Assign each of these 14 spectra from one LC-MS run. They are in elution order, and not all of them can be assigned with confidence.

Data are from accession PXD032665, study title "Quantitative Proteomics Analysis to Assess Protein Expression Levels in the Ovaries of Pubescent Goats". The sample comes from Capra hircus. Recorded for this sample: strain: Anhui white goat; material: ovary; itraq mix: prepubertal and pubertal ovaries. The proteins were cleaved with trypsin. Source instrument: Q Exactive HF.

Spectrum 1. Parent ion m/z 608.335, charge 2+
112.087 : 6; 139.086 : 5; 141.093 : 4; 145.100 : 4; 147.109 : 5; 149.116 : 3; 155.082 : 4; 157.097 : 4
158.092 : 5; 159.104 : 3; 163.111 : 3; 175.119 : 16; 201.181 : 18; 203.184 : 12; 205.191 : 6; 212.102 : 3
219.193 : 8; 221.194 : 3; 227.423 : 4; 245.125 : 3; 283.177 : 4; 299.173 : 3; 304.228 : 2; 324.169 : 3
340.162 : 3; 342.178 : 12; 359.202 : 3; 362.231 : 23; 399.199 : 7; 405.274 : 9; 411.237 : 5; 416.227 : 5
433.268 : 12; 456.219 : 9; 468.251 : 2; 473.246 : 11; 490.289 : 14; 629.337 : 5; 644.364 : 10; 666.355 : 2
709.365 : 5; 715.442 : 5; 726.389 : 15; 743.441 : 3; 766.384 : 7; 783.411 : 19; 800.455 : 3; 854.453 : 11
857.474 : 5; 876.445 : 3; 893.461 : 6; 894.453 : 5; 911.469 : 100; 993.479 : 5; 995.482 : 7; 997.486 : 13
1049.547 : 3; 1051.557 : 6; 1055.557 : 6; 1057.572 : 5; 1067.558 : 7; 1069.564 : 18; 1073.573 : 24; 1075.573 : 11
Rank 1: [iTRAQ8plex]-GAGPGVGGPSR
Reliability: 99%
Also possible: none
Formula: C44[13C]7H86N17[15N]O16 | Calculated monoisotopic mass: 1214.6674 Da | Bond coverage: 9 of 10 | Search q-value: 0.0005 | Specificity: one end was not made by the enzyme | Order not fixed by the main ion series: P9-S10
Labelled peaks:
mz,ion
112.087,imm(R-NH3)
158.092,y1-NH3
175.119,y1
212.102,int. GPG
245.125,y2-NH3
342.178,y3-NH3
359.202,y3
362.231,b1
399.199,y4-NH3
405.274,a2
416.227,y4
433.268,b2
456.219,y5-NH3
473.246,y5
490.289,b3
629.337,y7
644.364,b5
709.365,y8-NH3
715.442,a6
726.389,y8
743.441,b6
766.384,y9-NH3
783.411,y9
800.455,b7
854.453,y10
857.474,b8

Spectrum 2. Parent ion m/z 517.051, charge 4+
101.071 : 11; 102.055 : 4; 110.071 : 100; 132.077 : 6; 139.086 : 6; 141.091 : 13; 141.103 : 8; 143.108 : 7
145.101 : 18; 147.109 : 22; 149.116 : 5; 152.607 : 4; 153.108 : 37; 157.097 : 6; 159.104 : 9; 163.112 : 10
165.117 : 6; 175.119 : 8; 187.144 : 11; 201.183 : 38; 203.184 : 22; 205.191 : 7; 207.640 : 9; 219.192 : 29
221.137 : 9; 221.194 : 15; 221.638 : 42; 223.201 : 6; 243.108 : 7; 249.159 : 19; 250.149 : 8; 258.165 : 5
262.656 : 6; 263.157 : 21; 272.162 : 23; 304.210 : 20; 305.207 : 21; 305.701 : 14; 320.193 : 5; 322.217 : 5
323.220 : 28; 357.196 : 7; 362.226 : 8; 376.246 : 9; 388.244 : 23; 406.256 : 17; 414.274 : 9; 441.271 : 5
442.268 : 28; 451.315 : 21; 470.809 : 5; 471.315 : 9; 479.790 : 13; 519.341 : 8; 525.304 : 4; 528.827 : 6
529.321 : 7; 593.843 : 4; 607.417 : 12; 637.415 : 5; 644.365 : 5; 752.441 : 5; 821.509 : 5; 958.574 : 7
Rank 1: [iTRAQ8plex]-TLTGTTEVHVN[Deamidated]K[iTRAQ8plex]R
Reliability: 98%
Also possible: none
Formula: C75[13C]14H153N25[15N]2O28 | Calculated monoisotopic mass: 2064.1789 Da | Bond coverage: 9 of 12 | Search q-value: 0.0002 | Order not fixed by the main ion series: T3-T5, V10-N11
Labelled peaks:
mz,ion
102.055,imm(E)
110.071,imm(H)
175.119,y1
304.210,y2++
320.193,y5+++
406.256,b1
479.790,y5++
519.341,b2
529.321,y6++
593.843,y7++
607.417,y2
644.365,y8++
821.509,y4
958.574,y5

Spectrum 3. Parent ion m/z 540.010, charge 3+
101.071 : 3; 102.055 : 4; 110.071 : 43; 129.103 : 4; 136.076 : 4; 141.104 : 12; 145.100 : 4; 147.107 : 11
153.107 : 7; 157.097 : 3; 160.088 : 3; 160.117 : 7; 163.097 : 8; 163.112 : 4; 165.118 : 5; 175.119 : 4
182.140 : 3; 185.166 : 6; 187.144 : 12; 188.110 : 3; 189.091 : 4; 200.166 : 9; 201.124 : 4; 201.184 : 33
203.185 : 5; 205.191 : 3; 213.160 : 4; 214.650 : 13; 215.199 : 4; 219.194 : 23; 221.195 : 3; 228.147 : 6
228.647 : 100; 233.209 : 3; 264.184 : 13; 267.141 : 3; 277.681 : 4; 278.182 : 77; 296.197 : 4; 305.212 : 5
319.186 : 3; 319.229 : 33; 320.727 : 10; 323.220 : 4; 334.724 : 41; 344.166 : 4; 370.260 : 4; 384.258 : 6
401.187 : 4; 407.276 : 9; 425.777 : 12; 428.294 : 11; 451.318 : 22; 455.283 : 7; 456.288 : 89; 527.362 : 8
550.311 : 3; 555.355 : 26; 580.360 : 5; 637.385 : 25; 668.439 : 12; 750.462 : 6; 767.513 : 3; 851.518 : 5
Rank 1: [iTRAQ8plex]-HILVTLGEK[iTRAQ8plex]
Reliability: 99%
Also possible: none
Formula: C60[13C]14H128N18[15N]2O19 | Calculated monoisotopic mass: 1617.0075 Da | Bond coverage: 7 of 8 | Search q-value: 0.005 | Species: Capra hircus | Specificity: one end was not made by the enzyme | Order not fixed by the main ion series: H1-I2
Labelled peaks:
mz,ion
102.055,imm(E)
110.071,imm(H)
278.182,b2++
305.212,cleaved tag
334.724,b3++
384.258,b4++
425.777,b5-H2O++
451.318,y1
527.362,a2
555.355,b2
580.360,y2
637.385,y3
668.439,b3
750.462,y4
767.513,b4
851.518,y5

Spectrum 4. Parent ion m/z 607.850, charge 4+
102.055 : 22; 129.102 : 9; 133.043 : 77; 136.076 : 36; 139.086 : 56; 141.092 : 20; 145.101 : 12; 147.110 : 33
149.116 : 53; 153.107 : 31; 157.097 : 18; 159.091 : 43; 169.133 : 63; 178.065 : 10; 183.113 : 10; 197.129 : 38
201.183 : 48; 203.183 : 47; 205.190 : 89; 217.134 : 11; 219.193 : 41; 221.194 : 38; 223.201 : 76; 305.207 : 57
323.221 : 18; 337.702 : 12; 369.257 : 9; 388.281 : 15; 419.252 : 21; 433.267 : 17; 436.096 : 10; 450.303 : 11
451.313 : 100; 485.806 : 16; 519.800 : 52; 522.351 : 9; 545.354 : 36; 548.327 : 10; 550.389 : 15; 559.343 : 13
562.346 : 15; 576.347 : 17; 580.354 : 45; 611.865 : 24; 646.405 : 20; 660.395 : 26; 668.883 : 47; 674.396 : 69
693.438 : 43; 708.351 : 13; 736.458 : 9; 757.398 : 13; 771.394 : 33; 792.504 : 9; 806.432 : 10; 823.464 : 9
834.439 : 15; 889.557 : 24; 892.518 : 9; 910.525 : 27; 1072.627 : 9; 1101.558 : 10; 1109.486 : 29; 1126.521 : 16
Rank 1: [iTRAQ8plex]-K[iTRAQ8plex]GEDLANIN[Deamidated]QWVK[iTRAQ8plex]
Reliability: 70%
Also possible: [iTRAQ8plex]-K[iTRAQ8plex]GEDLANINQ[Deamidated]WVK[iTRAQ8plex], probability 10%; [iTRAQ8plex]-K[iTRAQ8plex]GEDLANINQWVK[iTRAQ8plex] with an M+1 precursor, probability 5%
Deamidation and a 13C precursor both add about 1 Da.
Labelled peaks for the leading candidate:
mz,ion
102.055,imm(E)
159.091,imm(W)
369.257,b1++
451.313,y1
519.800,b4++
550.389,y2
576.347,b5++
611.865,b6++
668.883,b7++
736.458,y3

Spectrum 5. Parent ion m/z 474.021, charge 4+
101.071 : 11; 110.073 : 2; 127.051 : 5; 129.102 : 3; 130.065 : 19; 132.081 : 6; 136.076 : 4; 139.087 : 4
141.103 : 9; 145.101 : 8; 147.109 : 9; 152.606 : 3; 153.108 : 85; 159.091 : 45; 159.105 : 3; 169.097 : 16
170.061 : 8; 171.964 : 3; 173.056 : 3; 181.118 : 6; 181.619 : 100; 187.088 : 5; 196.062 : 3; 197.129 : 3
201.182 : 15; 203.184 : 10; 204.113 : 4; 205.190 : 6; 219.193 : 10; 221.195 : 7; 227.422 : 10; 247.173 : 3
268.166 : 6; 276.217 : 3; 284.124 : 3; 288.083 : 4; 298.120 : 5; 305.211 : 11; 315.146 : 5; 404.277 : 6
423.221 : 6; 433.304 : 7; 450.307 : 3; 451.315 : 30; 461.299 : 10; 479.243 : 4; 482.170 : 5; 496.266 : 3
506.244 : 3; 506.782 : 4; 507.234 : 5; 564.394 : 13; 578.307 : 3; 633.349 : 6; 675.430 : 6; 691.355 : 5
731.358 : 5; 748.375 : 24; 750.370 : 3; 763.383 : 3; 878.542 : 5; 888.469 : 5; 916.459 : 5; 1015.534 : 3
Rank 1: [iTRAQ8plex]-VGD[Carbamidomethyl]DPAVWQLK[iTRAQ8plex]
Reliability: 70%
Also possible: another sequence or form, probability 30%
Labelled peaks:
mz,ion
101.071,imm(Q)
159.091,imm(W)
268.166,int. PAV
284.124,int. DPA
305.211,cleaved tag
404.277,b1
433.304,a2
451.315,y1
461.299,b2
564.394,y2
633.349,b3
675.430,y3-NH3
748.375,b4
878.542,y4
888.469,a6
916.459,b6
1015.534,b7

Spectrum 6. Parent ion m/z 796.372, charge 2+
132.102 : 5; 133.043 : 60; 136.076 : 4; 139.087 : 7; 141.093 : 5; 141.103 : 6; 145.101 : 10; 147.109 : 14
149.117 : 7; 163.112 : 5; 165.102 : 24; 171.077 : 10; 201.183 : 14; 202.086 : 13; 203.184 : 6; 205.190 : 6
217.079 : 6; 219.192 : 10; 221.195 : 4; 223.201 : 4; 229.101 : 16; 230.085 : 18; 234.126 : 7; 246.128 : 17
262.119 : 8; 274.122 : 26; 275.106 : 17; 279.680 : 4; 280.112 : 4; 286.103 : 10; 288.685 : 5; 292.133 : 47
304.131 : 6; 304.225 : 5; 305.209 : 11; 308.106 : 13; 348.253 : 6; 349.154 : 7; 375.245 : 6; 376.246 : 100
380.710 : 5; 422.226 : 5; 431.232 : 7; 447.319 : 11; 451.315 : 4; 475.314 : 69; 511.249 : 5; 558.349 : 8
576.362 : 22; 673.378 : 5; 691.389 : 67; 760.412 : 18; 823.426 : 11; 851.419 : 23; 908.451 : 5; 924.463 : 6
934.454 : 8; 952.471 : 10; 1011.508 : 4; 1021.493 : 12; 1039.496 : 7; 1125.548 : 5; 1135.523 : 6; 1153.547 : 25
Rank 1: [iTRAQ8plex]-AVTDC[Carbamidomethyl]TSNFC[Carbamidomethyl]L
Reliability: 99%
Also possible: none
Formula: C59[13C]7H106N17[15N]O23S2 | Calculated monoisotopic mass: 1590.7325 Da | Bond coverage: 10 of 10 | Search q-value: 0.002 | Specificity: one end was not made by the enzyme | Order not fixed by the main ion series: none
Labelled peaks:
mz,ion
132.102,y1
133.043,imm(C(cam))
217.079,int. TD
262.119,int. NF
274.122,y2-H2O
280.112,int. FC[Carbamidomethyl]-CO
292.133,y2
305.209,cleaved tag
308.106,int. FC[Carbamidomethyl]
348.253,a1
376.246,b1
447.319,a2
475.314,b2
558.349,b3-H2O
576.362,b3
673.378,b4-H2O
691.389,b4
823.426,a5
851.419,b5
934.454,b6-H2O
952.471,b6
1011.508,a7
1021.493,b7-H2O
1039.496,b7
1125.548,a8
1135.523,b8-H2O
1153.547,b8

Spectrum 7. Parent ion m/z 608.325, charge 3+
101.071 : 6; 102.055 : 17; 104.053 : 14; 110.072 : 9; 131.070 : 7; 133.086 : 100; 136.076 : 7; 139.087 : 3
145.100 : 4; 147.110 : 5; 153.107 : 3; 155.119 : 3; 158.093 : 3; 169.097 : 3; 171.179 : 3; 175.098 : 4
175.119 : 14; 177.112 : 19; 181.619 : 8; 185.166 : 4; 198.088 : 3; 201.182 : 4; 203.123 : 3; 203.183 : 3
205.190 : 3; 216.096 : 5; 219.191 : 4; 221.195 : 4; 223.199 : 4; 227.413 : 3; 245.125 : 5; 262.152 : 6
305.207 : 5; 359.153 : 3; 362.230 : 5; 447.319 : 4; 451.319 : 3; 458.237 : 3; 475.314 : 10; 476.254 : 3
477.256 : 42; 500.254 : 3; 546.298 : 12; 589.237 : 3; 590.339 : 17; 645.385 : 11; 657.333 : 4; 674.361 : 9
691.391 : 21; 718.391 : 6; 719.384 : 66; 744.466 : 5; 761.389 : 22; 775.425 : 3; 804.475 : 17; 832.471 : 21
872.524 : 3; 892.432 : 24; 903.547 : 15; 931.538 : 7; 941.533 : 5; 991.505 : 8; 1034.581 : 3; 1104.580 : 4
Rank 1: [iTRAQ8plex]-D[Carbamidomethyl]IELVMSQANVSR
Reliability: 90%
Also possible: none
Formula: C69[13C]7H131N22[15N]O26S | Calculated monoisotopic mass: 1821.9562 Da | Bond coverage: 10 of 12 | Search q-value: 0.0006 | Order not fixed by the main ion series: A9-V11
Labelled peaks:
mz,ion
101.071,imm(Q)
102.055,imm(E)
104.053,imm(M)
158.093,y1-NH3
175.119,y1
198.088,int. SQ-H2O
216.096,int. SQ
245.125,y2-NH3
262.152,y2
458.237,y4-NH3
477.256,b1
546.298,y5
590.339,b2
657.333,y6-NH3
674.361,y6
691.391,a3
719.384,b3
761.389,y7
804.475,a4
832.471,b4
892.432,y8
903.547,a5
931.538,b5
991.505,y9
1104.580,y10

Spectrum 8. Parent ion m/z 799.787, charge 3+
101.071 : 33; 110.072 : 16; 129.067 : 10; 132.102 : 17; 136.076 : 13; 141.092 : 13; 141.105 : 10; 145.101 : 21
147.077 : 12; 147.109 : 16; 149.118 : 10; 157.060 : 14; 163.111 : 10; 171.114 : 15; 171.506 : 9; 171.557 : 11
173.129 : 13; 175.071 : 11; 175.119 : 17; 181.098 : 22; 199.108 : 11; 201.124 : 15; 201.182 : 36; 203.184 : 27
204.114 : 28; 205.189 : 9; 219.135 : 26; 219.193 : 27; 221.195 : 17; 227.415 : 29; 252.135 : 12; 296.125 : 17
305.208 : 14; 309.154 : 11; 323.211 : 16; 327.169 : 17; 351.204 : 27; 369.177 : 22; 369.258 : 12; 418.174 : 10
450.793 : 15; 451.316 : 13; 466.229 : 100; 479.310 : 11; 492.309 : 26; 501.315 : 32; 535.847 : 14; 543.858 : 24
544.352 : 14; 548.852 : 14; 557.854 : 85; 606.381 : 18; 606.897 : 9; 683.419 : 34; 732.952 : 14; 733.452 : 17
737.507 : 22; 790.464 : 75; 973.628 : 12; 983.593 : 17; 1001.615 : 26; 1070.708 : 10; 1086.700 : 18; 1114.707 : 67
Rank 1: [iTRAQ8plex]-K[iTRAQ8plex]YTLPPGVDPTQVSSSL
Reliability: 99%
Also possible: none
Formula: C94[13C]14H177N25[15N]2O33 | Calculated monoisotopic mass: 2396.3412 Da | Bond coverage: 10 of 16 | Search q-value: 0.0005 | Specificity: one end was not made by the enzyme | Order not fixed by the main ion series: P6-G7, P10-S15
Labelled peaks:
mz,ion
101.071,imm(Q)
132.102,y1
136.076,imm(Y)
201.124,y2-H2O
219.135,y2
252.135,int. PPG
305.208,cleaved tag
369.177,int. PGVD
369.258,b1++
450.793,b2++
466.229,int. PPGVD
492.309,b3-H2O++
501.315,b3++
548.852,b4-H2O++
557.854,b4++
606.381,b5++
683.419,b7++
732.952,b8++
733.452,b8++ M+1
737.507,b1
790.464,b9++
973.628,a3
1001.615,b3
1114.707,b4

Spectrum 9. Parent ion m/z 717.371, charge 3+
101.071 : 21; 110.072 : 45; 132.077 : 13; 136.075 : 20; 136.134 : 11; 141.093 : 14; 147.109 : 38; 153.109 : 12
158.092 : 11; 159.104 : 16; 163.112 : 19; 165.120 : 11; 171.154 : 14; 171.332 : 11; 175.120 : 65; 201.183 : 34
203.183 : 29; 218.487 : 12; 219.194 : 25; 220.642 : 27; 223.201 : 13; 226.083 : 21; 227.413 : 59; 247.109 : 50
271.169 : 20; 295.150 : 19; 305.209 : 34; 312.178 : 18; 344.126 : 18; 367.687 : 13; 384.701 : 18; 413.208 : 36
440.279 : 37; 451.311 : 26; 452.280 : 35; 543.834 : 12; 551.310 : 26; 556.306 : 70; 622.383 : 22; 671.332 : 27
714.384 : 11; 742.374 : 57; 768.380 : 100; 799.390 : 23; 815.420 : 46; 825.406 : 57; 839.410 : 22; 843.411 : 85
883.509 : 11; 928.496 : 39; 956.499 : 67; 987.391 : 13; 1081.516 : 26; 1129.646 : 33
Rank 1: [iTRAQ8plex]-Q[Ammonia-loss]YYTLLNQAPDMLHR
Reliability: 70%
Also possible: another sequence or form, probability 30%
Labelled peaks:
mz,ion
101.071,imm(Q)
110.072,imm(H)
136.075,imm(Y)
158.092,y1-NH3
175.120,y1
295.150,y2-NH3
312.178,y2
344.126,int. PDM
384.701,y6++
551.310,a2
556.306,y4
671.332,y5
714.384,a3
742.374,b3
768.380,y6
815.420,a4
825.406,b4-H2O
839.410,y7
843.411,b4
956.499,b5
1081.516,y9

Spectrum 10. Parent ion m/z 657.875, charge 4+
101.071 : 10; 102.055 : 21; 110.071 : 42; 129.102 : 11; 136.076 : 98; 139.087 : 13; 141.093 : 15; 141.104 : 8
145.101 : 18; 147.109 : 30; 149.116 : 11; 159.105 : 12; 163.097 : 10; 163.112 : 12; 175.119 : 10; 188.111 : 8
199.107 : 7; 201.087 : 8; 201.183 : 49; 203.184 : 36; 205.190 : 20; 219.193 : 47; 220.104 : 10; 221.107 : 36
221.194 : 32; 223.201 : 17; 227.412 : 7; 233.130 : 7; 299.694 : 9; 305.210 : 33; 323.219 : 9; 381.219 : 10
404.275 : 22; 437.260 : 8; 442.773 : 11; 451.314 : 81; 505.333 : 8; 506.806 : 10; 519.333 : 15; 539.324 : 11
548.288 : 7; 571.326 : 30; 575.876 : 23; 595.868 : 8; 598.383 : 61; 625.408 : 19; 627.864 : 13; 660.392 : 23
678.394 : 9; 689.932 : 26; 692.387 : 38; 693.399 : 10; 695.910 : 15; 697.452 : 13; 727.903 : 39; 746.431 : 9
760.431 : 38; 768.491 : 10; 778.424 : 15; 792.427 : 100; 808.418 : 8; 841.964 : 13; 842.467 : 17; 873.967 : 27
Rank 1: [iTRAQ8plex]-M[Oxidation]K[iTRAQ8plex]QELEAEYLAVFK[iTRAQ8plex] with an M+1 precursor
Reliability: 99%
Also possible: none
Formula: C99[13C]21H195N26[15N]3O33S | Calculated monoisotopic mass: 2626.4808 Da | Bond coverage: 12 of 13 | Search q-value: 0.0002 | Order not fixed by the main ion series: M1-K2
Labelled peaks:
mz,ion
101.071,imm(Q)
102.055,imm(E)
136.076,imm(Y)
299.694,y2++
305.210,cleaved tag
442.773,b2++
451.314,y1
506.806,b3++
571.326,b4++
598.383,y2
627.864,b5++
692.387,b6++
697.452,y3
727.903,b7++
768.491,y4
792.427,b8++
873.967,b9++

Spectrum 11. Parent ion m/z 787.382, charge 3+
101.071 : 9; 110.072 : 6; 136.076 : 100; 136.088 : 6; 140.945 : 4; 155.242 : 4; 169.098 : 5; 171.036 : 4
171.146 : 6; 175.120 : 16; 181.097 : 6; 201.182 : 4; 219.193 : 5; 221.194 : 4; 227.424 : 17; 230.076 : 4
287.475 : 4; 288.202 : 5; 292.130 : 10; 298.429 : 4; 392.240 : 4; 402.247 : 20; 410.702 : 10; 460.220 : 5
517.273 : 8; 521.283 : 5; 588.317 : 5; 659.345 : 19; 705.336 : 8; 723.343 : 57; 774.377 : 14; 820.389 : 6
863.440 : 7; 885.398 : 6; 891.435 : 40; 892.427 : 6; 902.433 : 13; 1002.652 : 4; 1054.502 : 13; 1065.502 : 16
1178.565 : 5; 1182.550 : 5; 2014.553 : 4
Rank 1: [iTRAQ8plex]-SESDPAYQLYQDAAN[Deamidated]NLR
Reliability: 98%
Also possible: none
Formula: C94[13C]7H154N27[15N]O37 | Calculated monoisotopic mass: 2359.1235 Da | Bond coverage: 16 of 17 | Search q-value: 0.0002 | Order not fixed by the main ion series: S3-D4
Labelled peaks:
mz,ion
101.071,imm(Q)
136.076,imm(Y)
169.098,int. PA
175.120,y1
230.076,int. N[Deamidated]N
288.202,y2
292.130,int. YQ
392.240,b1
402.247,y3
460.220,int. PAYQ
517.273,y4
521.283,b2
588.317,y5
659.345,y6
705.336,b4-H2O
723.343,b4
774.377,y7
820.389,b5
863.440,a6
885.398,y8-NH3
891.435,b6
902.433,y8
1054.502,b7
1065.502,y9
1178.565,y10
1182.550,b8

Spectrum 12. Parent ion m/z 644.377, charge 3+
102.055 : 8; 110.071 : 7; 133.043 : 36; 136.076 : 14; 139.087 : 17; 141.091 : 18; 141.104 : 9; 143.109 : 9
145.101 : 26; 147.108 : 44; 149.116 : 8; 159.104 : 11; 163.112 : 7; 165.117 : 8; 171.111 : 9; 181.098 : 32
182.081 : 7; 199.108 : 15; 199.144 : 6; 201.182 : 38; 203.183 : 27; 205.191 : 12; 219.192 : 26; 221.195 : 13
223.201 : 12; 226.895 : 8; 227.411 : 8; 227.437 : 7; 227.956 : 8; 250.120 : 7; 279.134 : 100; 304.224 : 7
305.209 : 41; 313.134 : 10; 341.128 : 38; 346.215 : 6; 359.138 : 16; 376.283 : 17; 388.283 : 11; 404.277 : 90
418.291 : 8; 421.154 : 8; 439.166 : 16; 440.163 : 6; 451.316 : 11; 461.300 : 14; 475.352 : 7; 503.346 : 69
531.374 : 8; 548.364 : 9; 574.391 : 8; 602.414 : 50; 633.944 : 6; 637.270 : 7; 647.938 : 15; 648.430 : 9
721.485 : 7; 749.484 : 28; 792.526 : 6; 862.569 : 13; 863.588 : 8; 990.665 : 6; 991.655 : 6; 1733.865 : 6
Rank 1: [iTRAQ8plex]-VVVFIK[iTRAQ8plex]PTC[Carbamidomethyl]PY
Reliability: 99%
Also possible: none
Formula: C78[13C]14H147N19[15N]2O21S | Calculated monoisotopic mass: 1930.1212 Da | Bond coverage: 9 of 10 | Specificity: one end was not made by the enzyme | Order not fixed by the main ion series: P7-T8
Labelled peaks:
mz,ion
133.043,imm(C(cam))
136.076,imm(Y)
182.081,y1
279.134,y2
341.128,int. PTC[Carbamidomethyl]-H2O
359.138,int. PTC[Carbamidomethyl]
376.283,a1
404.277,b1
421.154,y3-H2O
439.166,y3
475.352,a2
503.346,b2
602.414,b3
637.270,y5
647.938,b6++
721.485,a4
749.484,b4
792.526,int. VFIK[iTRAQ8plex]
862.569,b5

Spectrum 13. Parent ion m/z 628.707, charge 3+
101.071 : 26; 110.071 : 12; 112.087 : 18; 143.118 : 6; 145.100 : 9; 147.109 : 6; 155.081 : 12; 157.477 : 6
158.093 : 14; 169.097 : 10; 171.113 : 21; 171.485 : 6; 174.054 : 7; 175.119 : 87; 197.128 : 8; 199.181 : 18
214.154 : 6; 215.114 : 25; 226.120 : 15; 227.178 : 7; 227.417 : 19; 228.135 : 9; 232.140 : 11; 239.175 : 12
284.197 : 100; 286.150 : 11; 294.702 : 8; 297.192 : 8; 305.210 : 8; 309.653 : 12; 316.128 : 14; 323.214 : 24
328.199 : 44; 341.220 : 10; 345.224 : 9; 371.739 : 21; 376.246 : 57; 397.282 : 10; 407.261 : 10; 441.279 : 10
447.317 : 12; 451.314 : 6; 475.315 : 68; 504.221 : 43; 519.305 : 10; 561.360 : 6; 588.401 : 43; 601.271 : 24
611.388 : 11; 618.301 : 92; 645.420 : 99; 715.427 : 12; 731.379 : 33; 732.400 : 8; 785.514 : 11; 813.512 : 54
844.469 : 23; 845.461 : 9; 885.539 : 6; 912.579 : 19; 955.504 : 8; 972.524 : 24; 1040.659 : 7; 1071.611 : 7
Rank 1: [iTRAQ8plex]-AVLGPAVQLLPW[Dioxidation]QR
Reliability: 90%
Also possible: none
Formula: C80[13C]7H142N23[15N]O22 | Calculated monoisotopic mass: 1883.0936 Da | Bond coverage: 10 of 13 | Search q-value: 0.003 | Species: Capra hircus | Order not fixed by the main ion series: P5-A6, P11-Q13
Labelled peaks:
mz,ion
101.071,imm(Q)
112.087,imm(R-NH3)
143.118,int. LG-CO
155.081,int. GP
158.093,y1-NH3
169.097,int. PA
171.113,int. LG
175.119,y1
226.120,int. GPA
228.135,int. VQ
286.150,y2-NH3
305.210,cleaved tag
309.653,y4++
316.128,int. PW[Dioxidation]
341.220,int. VQL
376.246,b1
447.317,a2
475.315,b2
504.221,y3-NH3
588.401,b3
601.271,y4-NH3
618.301,y4
645.420,b4
731.379,y5
785.514,a6
813.512,b6
844.469,y6
912.579,b7
955.504,y7-NH3
972.524,y7
1040.659,b8
1071.611,y8

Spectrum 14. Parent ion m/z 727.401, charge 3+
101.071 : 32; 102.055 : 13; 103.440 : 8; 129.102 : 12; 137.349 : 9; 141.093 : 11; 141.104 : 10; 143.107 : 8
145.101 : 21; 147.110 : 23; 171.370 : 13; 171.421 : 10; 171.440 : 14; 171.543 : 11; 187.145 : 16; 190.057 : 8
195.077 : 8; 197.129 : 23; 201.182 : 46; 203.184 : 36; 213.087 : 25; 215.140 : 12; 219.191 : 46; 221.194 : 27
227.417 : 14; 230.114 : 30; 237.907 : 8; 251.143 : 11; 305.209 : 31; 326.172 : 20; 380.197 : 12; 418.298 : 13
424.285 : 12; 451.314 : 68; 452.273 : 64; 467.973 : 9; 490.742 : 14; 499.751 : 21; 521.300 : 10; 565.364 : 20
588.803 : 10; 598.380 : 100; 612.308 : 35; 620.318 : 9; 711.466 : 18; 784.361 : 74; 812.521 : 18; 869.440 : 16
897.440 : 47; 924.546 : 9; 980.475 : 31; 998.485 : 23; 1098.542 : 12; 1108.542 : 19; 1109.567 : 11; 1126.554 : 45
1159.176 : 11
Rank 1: [iTRAQ8plex]-FC[Carbamidomethyl]N[Deamidated]GLTQIETLFK[iTRAQ8plex]
Reliability: 95%
Also possible: none
Formula: C85[13C]14H158N22[15N]2O28S | Calculated monoisotopic mass: 2179.1809 Da | Bond coverage: 10 of 12 | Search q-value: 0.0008 | Species: Capra hircus | Order not fixed by the main ion series: N3-G4, I8-E9
Labelled peaks:
mz,ion
101.071,imm(Q)
102.055,imm(E)
197.129,int. LT-H2O
215.140,int. LT
230.114,int. TQ
305.209,cleaved tag
424.285,a1
451.314,y1
452.273,b1
598.380,y2
612.308,b2
711.466,y3
784.361,b4
812.521,y4
869.440,a5
897.440,b5
924.546,y5-NH3
980.475,b6-H2O
998.485,b6
1098.542,a7
1108.542,b7-H2O
1126.554,b7